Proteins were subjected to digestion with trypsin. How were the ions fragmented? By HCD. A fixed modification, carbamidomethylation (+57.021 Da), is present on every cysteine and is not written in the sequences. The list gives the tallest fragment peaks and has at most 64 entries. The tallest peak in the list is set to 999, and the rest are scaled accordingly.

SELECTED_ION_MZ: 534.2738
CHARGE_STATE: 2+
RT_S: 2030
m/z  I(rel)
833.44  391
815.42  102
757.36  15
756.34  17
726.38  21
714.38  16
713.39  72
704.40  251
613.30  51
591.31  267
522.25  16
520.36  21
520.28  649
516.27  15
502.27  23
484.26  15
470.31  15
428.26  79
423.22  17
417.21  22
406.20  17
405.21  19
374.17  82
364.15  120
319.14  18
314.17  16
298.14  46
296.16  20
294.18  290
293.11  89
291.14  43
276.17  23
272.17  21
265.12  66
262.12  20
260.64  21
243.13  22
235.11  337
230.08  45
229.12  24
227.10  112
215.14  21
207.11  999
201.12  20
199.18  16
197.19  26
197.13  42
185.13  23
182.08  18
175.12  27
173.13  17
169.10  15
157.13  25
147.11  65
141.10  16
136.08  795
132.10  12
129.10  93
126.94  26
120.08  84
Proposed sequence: AYELAPEFK [firm, 99%]
Mods: none; Calculated monoisotopic mass: 1066.5335 Da; Error: -0.4 ppm; Cleavages seen: 7 of 8
Fragment matches:
* 120.08 = imm F
* 129.10 = y1-18
* 136.08 = imm Y
* 141.10 = internal-AP-28
* 147.11 = y1
* 157.13 = internal-LA-28
* 169.10 = internal-AP
* 185.13 = internal-LA
* 207.11 = a2
* 215.14 = internal-EL-28
* 227.10 = internal-PE
* 235.11 = b2
* 243.13 = internal-EL
* 260.64 = y4^2
* 265.12 = internal-YE-28
* 276.17 = y2-18
* 293.11 = internal-YE
* 294.18 = y2
* 296.16 = y5^2
* 298.14 = internal-APE
* 314.17 = internal-ELA
* 364.15 = b3
* 374.17 = internal-PEF
* 405.21 = y3-18
* 406.20 = y3-17
* 423.22 = y3
* 502.27 = y4-18
* 520.28 = y4
* 591.31 = y5
* 704.40 = y6
* 815.42 = y7-18
* 833.44 = y7